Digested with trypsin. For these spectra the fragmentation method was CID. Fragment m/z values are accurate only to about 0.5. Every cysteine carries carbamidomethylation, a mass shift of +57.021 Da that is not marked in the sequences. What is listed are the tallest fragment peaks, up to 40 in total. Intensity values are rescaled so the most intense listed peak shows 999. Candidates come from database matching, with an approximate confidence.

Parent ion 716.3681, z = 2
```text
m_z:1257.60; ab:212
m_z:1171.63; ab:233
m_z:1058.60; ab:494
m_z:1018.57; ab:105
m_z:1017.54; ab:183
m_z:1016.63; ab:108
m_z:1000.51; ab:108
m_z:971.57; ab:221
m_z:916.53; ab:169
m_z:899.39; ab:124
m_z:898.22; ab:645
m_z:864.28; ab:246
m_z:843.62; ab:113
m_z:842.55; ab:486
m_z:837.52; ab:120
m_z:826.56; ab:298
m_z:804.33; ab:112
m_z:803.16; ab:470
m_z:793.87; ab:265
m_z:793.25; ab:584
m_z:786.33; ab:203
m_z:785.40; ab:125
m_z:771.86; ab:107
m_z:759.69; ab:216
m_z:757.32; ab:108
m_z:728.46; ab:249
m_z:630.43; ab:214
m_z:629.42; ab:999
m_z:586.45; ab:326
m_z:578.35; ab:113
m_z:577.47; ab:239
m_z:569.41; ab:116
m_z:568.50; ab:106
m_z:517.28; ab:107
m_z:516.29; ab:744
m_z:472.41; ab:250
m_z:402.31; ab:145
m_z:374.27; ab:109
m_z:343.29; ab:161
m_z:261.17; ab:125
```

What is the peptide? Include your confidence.
MEISENVINQVR
Conf.: 99%

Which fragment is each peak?
402.31 is y3, 516.29 is y4, 629.42 is y5, 728.46 is y6, 842.55 is y7, 971.57 is y8, 1058.60 is y9, 1171.63 is y10, 586.45 is y10++, 261.17 is b2, 374.27 is b3, 916.53 is b8, 1257.60 is b11, 577.47 is y10-H2O++, 785.40 is b7-H2O, 786.33 is b7-NH3, 517.28 is y4 isotope, 630.43 is y5 isotope, 843.62 is y7 isotope

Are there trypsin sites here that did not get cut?
Count: 0.

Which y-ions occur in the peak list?
y3, y4, y5, y6, y7, y8, y9 and y10.

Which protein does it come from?
Sensory/regulatory protein RpfC (B9G79_02315, A0A1Z3N4T4, Bdellovibrio bacteriovorus), residues 120 to 131.